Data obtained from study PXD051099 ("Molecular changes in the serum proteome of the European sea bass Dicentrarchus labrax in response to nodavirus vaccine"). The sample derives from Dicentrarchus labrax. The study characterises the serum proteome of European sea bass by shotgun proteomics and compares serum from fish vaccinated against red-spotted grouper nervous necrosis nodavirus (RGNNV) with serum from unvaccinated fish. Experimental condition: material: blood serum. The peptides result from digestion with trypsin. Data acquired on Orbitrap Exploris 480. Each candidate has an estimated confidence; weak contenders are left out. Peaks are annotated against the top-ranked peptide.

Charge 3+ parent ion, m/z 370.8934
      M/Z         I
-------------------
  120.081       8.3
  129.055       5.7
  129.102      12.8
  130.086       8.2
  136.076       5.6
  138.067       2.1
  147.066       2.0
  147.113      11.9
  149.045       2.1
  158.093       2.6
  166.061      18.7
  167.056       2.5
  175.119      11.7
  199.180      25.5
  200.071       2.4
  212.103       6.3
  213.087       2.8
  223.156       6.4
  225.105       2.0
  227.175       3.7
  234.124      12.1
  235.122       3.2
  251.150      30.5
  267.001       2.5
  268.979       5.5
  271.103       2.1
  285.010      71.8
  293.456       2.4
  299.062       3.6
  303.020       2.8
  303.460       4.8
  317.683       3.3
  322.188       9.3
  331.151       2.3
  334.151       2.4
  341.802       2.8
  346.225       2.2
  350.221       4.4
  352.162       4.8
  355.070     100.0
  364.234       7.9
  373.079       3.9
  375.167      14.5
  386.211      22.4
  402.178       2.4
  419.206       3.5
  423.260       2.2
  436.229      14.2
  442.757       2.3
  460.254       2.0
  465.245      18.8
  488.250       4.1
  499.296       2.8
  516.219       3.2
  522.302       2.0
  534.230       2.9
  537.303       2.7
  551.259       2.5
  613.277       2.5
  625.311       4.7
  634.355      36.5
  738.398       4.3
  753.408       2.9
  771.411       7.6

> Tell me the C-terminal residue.
K, that is, lysine.

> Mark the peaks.
y(1)-H2O 129.102; y(1)-NH3 130.086; imm(Y) 136.076; y(1) 147.113; a(2) 199.180; b(2) 227.175; y(5)(2+) 317.683; internal IIH 364.234; internal PNY 375.167; y(6)(2+) 386.211; y(3) 423.260; y(7)(2+) 442.757; internal PNYI 488.250; y(8)(2+) 499.296; y(4) 537.303; y(5) 634.355; y(6) 771.411

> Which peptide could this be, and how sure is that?
IIIHPNYIK
Match probability: 0.99
Another precursor seems to contribute: IHVDPDNFR (3+, m/z 371.52): y(1) 175.119; b(2) 251.150; y(2) 322.188; b(3) 350.221; y(3) 436.229; b(4) 465.245; y(4) 551.259